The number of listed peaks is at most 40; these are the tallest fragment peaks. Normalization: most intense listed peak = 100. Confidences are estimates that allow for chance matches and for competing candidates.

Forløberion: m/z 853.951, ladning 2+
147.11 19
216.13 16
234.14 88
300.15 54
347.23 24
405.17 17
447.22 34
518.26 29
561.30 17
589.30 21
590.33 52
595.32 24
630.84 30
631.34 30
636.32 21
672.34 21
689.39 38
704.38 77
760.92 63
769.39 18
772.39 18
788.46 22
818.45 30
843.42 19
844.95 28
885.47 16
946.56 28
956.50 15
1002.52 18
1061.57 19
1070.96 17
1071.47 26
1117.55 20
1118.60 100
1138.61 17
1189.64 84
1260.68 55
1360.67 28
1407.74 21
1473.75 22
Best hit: ADIFAAGDKIDATAISK
Match confidence: confident
Modified residues: none | Chemical formula: C75H123N19O26 | Bond coverage: 12 of 16 | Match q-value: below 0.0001 | Order not fixed by the main ion series: A1-D2, K9-I10, A12-A14
Annotated peaks:
147.11 19 y1
216.13 16 y2-18
234.14 88 y2
300.15 54 b3
347.23 24 y3
405.17 17 ?
447.22 34 b4
518.26 29 b5
561.30 17 a6
589.30 21 b6
590.33 52 ?
595.32 24 y12^2
630.84 30 y13^2
631.34 30 y13^2+i
636.32 21 b13-18^2
672.34 21 ?
689.39 38 ?
704.38 77 y14^2
760.92 63 y15^2
769.39 18 ?
772.39 18 b16-17^2
788.46 22 ?
818.45 30 ?
843.42 19 ?
844.95 28 precursor-18^2
885.47 16 ?
946.56 28 y9
956.50 15 ?
1002.52 18 b10
1061.57 19 y10
1070.96 17 ?
1071.47 26 ?
1117.55 20 b11
1118.60 100 y11
1138.61 17 ?
1189.64 84 y12
1260.68 55 y13
1360.67 28 b14
1407.74 21 y14
1473.75 22 b15

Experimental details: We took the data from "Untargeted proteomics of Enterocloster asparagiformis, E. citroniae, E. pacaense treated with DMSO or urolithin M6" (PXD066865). The sample: material: cell lysate; treatment: vehicle (DMSO); time: 4 h. Proteins were digested with trypsin. Which instrument? Orbitrap Fusion.